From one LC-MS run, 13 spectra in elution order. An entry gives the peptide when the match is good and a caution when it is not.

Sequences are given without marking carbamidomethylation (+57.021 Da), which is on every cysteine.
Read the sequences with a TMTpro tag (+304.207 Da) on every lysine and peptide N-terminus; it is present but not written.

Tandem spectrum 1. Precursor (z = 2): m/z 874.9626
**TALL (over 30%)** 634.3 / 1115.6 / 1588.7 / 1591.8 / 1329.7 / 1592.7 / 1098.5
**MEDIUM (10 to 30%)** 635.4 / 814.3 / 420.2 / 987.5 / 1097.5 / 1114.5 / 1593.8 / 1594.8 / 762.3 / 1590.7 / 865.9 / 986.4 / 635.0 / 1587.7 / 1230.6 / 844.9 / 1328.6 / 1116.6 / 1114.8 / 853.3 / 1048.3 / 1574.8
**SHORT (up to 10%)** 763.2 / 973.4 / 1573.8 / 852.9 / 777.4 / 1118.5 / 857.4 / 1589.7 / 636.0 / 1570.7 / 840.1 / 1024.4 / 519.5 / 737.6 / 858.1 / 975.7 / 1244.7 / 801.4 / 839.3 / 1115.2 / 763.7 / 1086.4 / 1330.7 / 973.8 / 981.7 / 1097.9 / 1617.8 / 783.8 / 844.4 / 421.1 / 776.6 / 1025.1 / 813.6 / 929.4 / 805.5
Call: DVDQPIGTLSGGER as its M+1 isotope
Posterior probability: 0.98
Other candidates: none close
Theoretical neutral mass: 1746.9073 Da
Ion assignments: y10 986.4, y11 1114.5, y13 1328.6, b1 420.2, b3 634.3, b4 762.3, b13 1573.8, y11-NH3 1097.5, b1 M+1 421.1, b4 M+1 763.2, b13 M+1 1574.8

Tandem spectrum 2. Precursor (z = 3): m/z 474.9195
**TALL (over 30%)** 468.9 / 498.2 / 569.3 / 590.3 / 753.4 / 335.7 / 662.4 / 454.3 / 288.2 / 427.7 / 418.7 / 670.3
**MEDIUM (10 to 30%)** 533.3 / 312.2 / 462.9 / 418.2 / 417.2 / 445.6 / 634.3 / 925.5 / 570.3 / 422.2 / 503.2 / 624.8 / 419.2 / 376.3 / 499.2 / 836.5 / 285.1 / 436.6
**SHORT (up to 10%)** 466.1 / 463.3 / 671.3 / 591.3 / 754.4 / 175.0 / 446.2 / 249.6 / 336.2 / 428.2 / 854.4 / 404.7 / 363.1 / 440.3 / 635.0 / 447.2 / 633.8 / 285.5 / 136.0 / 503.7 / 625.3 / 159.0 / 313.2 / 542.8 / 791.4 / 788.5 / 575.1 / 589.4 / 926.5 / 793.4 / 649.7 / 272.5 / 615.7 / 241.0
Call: IN[Deamidated]GYTAWHR
Posterior probability: 0.99
Other candidates: none close
Theoretical neutral mass: 1421.7376 Da | Protein: Aminopeptidase N (KY5_7107c, A0A291QL00)
Ion assignments: y1 175.0, y2 312.2, y3 498.2, y3 2+ 249.6, y4 569.3, y4 2+ 285.1, y5 670.3, y5 2+ 335.7, y6 2+ 417.2, y7 2+ 445.6, y8 2+ 503.2, b1 418.2, b2 533.3, b3 590.3, b4 753.4, b5 854.4, b5 2+ 427.7, b6 925.5, b6 2+ 463.3, b8 2+ 624.8, b5-H2O 836.5, b5-H2O 2+ 418.7, b6-H2O 2+ 454.3, prec-H2O 3+ 468.9, immonium Y 136.0, immonium W 159.0, y3 M+1 499.2, y4 M+1 570.3, b3 M+1 591.3, y5 M+1 671.3, b4 M+1 754.4, b6 M+1 926.5

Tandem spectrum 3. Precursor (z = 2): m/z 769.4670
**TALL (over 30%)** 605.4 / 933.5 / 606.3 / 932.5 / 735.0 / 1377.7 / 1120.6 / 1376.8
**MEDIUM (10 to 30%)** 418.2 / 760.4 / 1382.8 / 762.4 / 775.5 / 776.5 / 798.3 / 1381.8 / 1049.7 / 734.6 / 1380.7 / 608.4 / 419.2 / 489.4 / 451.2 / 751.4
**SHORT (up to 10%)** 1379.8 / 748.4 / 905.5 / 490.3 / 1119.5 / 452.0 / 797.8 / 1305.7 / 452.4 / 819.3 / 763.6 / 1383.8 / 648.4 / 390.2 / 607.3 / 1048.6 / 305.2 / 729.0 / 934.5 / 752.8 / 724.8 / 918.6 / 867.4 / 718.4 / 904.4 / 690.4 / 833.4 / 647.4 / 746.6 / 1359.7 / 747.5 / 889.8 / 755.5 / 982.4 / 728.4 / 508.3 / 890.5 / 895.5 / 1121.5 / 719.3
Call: IAGTDGLPGK as its M+1 isotope
Posterior probability: 0.99
Other candidates: none close
Theoretical neutral mass: 1535.9168 Da | Protein: Peptidase S45, penicillin amidase (KY5_0653c, A0A291Q1Q8)
Ion assignments: y1 451.2, y2 508.3, y3 605.4, y4 718.4, y5 775.5, y6 890.5, y8 1048.6, y9 1119.5, b1 418.2, b2 489.4, b4 647.4, b5 762.4, b6 819.3, b7 932.5, a1 390.2, b5 M+1 763.6

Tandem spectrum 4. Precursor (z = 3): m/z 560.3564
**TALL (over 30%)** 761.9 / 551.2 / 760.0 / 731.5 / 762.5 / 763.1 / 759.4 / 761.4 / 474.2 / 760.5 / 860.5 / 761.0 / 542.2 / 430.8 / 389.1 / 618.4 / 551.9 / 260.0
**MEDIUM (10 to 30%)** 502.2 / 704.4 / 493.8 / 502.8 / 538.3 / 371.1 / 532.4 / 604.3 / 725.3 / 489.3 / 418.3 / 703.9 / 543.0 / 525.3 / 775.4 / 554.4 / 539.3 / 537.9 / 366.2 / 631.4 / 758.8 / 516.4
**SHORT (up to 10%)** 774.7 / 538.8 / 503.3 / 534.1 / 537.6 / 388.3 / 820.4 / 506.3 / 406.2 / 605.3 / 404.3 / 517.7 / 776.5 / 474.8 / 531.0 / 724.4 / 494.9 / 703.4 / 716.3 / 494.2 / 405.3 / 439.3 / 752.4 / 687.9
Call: LGEVLSAKPR as its M+1 isotope
Posterior probability: 0.55
Other candidates: none close
Ion assignments: y3 704.4, y4 775.4, y4 2+ 388.3, y7 2+ 538.3, y9 2+ 631.4, b1 418.3, b3 604.3, b4 703.4, b8 2+ 703.9, b9 2+ 752.4, b3 M+1 605.3

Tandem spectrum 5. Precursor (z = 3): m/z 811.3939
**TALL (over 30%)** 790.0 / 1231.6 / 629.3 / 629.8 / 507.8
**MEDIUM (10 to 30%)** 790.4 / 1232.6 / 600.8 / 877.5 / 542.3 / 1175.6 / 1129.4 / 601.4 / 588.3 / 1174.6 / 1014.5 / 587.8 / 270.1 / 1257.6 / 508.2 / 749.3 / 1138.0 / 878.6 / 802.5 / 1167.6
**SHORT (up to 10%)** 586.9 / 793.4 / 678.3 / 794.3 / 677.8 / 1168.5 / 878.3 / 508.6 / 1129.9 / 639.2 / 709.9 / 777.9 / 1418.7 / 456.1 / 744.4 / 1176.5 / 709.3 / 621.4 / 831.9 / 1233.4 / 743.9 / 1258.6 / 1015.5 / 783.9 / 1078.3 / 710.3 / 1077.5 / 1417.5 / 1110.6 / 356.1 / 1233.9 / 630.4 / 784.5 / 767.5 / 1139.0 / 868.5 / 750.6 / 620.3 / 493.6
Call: ESVEQHWGPPPGEM[Oxidation]FLDR as its M+1 isotope
Posterior probability: 0.90
Other candidates: none close
Theoretical neutral mass: 2430.1599 Da | Protein: CobN component of cobalt chelatase involved in B12 biosynthesis (KY5_6081c, A0A291QHA5)
Ion assignments: y9 1077.5, y10 1174.6, y10 2+ 587.8, y11 1231.6, y12 2+ 709.3, y13 2+ 777.9, b3 620.3, b4 749.3, b5 877.5, b6 1014.5, b6 2+ 507.8, b7 2+ 600.8, b8 1257.6, b8 2+ 629.3, b9 2+ 677.8, b17 2+ 1129.4, b6 M+1 1015.5, y11 M+1 1232.6, b8 M+1 1258.6

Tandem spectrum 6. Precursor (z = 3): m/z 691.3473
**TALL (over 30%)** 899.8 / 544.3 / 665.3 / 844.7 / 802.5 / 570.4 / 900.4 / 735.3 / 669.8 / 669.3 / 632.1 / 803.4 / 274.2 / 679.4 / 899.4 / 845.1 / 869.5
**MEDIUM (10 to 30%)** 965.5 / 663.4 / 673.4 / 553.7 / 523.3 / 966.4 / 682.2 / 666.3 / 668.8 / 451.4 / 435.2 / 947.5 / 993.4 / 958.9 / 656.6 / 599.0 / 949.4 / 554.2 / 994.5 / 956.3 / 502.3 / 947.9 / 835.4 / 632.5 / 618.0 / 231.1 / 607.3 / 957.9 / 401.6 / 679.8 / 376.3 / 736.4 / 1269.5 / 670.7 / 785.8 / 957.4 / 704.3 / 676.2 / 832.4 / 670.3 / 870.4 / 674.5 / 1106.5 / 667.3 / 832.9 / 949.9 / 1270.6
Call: SMPDGSNLYHYVEVR as its M+1 isotope
Posterior probability: 0.95
Other candidates: none close
Theoretical neutral mass: 2070.0165 Da | Protein: DUF7489 domain-containing protein (KY5_0102, A0A291Q0E2)
Ion assignments: y2 274.2, y4 502.3, y5 665.3, y6 802.5, y7 965.5, y11 2+ 669.3, b2 523.3, b4 735.3, b7 993.4, b8 1106.5, b8 2+ 553.7, b9 1269.5, b10 2+ 704.3, b12 2+ 835.4, b13 2+ 899.8, y7-H2O 947.5, y5 M+1 666.3, b4 M+1 736.4, b9 M+1 1270.6

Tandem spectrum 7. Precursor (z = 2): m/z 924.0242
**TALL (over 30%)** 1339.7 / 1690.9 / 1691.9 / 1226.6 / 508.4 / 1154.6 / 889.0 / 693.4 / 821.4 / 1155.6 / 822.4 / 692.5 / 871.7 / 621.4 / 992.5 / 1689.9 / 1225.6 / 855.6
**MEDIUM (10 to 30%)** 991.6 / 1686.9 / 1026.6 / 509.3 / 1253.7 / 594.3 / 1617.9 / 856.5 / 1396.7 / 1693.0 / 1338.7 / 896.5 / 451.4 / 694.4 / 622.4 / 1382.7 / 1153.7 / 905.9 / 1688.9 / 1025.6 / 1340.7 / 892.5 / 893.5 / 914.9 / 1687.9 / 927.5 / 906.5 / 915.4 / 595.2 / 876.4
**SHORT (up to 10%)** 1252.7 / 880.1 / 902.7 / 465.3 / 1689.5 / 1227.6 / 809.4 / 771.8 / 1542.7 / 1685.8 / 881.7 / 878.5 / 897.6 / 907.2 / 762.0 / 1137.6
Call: CEVQVAYAIGK as its M+1 isotope
Posterior probability: 0.95
Other candidates: none close
Theoretical neutral mass: 1845.0316 Da | Protein: S-adenosylmethionine synthase (metK, A0ABY3WMX8)
Ion assignments: y1 451.4, y2 508.4, y3 621.4, y4 692.5, y5 855.6, y7 1025.6, y8 1153.7, y9 1252.7, b1 465.3, b2 594.3, b3 693.4, b4 821.4, b6 991.6, b7 1154.6, b8 1225.6, b9 1338.7, b7-NH3 1137.6, y2 M+1 509.3, b2 M+1 595.2, y3 M+1 622.4, b3 M+1 694.4, b7 M+1 1155.6

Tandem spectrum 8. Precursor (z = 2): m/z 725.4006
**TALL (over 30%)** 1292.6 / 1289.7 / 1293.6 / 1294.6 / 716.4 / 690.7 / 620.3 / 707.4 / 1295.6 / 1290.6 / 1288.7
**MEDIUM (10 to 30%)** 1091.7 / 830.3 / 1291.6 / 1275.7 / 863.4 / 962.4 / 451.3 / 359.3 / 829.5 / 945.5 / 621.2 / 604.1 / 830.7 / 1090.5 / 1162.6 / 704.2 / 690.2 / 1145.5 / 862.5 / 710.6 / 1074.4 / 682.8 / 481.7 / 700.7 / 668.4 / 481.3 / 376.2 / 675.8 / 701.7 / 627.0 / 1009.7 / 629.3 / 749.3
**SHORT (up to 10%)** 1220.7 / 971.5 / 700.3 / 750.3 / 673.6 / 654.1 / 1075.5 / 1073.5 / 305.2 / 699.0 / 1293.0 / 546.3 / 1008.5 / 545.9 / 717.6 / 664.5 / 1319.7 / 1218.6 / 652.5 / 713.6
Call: AEDELVEALR as its M+1 isotope
Posterior probability: 0.55
Other candidates: none close
Ion assignments: y3 359.3, y6 700.7, y7 829.5, y9 1073.5, b1 376.2, b3 620.3, b4 749.3, b5 862.5, b7 1090.5, b3 M+1 621.2

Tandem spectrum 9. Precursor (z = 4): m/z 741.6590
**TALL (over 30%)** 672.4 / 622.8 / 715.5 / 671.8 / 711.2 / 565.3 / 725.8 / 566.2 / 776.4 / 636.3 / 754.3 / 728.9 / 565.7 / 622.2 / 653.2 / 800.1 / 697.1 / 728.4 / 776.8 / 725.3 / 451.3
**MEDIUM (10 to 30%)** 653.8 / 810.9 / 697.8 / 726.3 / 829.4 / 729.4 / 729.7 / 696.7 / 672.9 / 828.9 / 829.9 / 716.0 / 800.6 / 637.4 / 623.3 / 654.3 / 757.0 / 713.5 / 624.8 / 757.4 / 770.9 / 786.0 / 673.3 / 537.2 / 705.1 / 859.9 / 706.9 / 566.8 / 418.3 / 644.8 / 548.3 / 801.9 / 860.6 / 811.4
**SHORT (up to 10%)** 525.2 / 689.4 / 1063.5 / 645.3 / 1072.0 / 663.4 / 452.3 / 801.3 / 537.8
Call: TAADPEALGIVIGGSGNGEQIAANK as its M+2 isotope
Posterior probability: 0.50
Other candidates: TAADPEALGIVIGGSGN[Deamidated]GEQIAANK as its M+1 isotope (0.45)
Protein: Ribose-5-phosphate isomerase B (KY5_2756c, A0A291Q8M2)
Ion assignments under the best match: y1 451.3, y2 565.3, y3 636.3, y12 2+ 725.8, y13 2+ 754.3, y15 2+ 859.9, b3 548.3, b4 663.4, b12 2+ 728.9, b13 2+ 757.0, b15 2+ 828.9, y4-H2O 689.4, b4-H2O 645.3, y1 M+1 452.3, y3 M+1 637.4

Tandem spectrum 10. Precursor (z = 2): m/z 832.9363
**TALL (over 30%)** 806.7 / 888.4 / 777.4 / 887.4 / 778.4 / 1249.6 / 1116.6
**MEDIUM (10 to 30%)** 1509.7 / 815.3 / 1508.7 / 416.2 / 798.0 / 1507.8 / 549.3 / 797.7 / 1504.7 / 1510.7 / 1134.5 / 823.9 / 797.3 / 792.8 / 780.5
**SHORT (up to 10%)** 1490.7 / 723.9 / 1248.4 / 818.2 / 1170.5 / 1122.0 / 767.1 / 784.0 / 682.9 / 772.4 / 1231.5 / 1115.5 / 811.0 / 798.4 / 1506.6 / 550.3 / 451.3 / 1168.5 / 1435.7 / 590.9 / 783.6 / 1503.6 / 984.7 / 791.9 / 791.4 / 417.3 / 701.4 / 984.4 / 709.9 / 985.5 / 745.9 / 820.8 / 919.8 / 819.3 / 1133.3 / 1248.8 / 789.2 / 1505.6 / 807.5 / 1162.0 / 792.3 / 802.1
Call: EDLDWGLDQLR as its M+1 isotope
Posterior probability: 0.98
Other candidates: none close
Theoretical neutral mass: 1662.8538 Da
Ion assignments: y3 416.2, y6 701.4, y7 887.4, b2 549.3, b4 777.4, y8-H2O 984.4, b8-NH3 1231.5, y3 M+1 417.3, b2 M+1 550.3

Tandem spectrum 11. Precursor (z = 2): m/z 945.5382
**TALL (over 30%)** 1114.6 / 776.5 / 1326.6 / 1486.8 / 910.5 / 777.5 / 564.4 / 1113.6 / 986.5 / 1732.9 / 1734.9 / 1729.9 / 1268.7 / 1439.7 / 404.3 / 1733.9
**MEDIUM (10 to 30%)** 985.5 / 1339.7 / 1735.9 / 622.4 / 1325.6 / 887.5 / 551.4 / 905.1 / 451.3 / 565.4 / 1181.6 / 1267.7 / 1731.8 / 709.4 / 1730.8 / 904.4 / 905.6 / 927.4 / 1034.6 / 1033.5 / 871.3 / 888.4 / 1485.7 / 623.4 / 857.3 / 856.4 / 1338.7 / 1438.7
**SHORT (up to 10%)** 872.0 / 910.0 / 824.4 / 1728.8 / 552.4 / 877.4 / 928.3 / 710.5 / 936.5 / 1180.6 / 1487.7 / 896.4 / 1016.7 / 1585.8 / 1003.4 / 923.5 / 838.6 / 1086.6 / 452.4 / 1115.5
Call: VFASFEQPDLK as its M+1 isotope
Posterior probability: 0.99
Other candidates: none close
Theoretical neutral mass: 1888.0591 Da
Ion assignments: y1 451.3, y2 564.4, y4 776.5, y5 904.4, y6 1033.5, y7 1180.6, y8 1267.7, y9 1338.7, y10 1485.7, b1 404.3, b2 551.4, b3 622.4, b4 709.4, b5 856.4, b6 985.5, b7 1113.6, b9 1325.6, b10 1438.7, y5-NH3 887.5, b5-H2O 838.6, y1 M+1 452.4, b2 M+1 552.4, y2 M+1 565.4, b3 M+1 623.4, b4 M+1 710.5, y5-NH3 M+1 888.4

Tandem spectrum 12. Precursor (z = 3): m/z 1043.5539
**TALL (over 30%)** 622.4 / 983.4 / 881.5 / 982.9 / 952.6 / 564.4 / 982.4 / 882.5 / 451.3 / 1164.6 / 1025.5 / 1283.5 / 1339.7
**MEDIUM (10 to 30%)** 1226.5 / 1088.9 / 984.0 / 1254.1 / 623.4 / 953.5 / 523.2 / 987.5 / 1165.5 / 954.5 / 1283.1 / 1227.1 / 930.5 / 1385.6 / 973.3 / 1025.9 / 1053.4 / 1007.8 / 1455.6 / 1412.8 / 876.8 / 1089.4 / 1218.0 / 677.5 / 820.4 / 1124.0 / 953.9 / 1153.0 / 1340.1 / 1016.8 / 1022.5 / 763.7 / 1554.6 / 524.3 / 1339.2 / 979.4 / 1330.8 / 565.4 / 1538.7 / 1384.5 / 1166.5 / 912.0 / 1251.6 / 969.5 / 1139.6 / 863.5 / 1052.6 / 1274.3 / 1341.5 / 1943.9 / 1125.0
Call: AFVPGSDWGYSNTNYIVAGM[Oxidation]IIK as its M+1 isotope
Posterior probability: 0.65
Other candidates: AFVPGSDWGYSN[Deamidated]TNYIVAGM[Oxidation]IIK (0.15); AFVPGSDWGYSNTN[Deamidated]YIVAGM[Oxidation]IIK (0.15)
Protein: D-alanyl-D-alanine carboxypeptidase (KY5_2767c, A0A291Q8H2)
Ion assignments under the best match: y1 451.3, y2 564.4, y3 677.5, y5 881.5, y6 952.6, y14 2+ 953.9, y20 2+ 1254.1, b2 523.2, b3 622.4, b17 2+ 1088.9, b18 2+ 1124.0, b19 2+ 1153.0, b20 2+ 1226.5, b21 2+ 1283.1, b22 2+ 1339.7, b15 2+ or y15 2+ 982.4, y8 or b8 1164.6, y2 M+1 565.4, b3 M+1 623.4, y5 M+1 882.5, y6 M+1 953.5

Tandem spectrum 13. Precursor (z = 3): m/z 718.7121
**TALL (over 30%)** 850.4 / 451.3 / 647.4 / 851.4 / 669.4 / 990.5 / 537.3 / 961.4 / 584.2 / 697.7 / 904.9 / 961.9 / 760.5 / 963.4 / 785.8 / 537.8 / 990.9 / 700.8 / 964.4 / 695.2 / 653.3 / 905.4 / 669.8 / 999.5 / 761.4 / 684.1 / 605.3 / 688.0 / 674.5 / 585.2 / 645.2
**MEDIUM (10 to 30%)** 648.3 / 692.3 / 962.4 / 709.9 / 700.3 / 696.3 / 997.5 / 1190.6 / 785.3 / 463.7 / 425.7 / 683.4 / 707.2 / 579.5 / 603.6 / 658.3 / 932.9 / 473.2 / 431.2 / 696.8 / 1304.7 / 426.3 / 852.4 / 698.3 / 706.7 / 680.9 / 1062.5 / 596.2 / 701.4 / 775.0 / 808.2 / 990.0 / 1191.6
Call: DNLLTTEVLHEFFDR as its M+1 isotope
Posterior probability: 0.99
Other candidates: none close
Theoretical neutral mass: 2152.1125 Da | Protein: DUF4365 domain-containing protein (KY5_6032, A0A291QGW2)
Ion assignments: y4 584.2, y6 850.4, y7 963.4, y8 1062.5, y11 2+ 697.7, b3 647.4, b4 760.5, b8 1190.6, b11 2+ 785.8, b13 2+ 932.9, b14 2+ 990.5, b7-H2O 2+ 537.3, y6 2+ or y10-H2O 3+ 425.7, b8 2+ or y9 2+ 596.2, y4 M+1 585.2, b3 M+1 648.3

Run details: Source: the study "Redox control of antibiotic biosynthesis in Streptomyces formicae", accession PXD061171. The sample under study is from Streptomyces formicae. Experimental condition: material: whole-cell biomass; medium: SFM agar; time: 5 days growth. Proteolytic enzyme: trypsin. These are CID spectra acquired on Orbitrap Eclipse. Expect fragment mass errors of up to 0.5 m/z.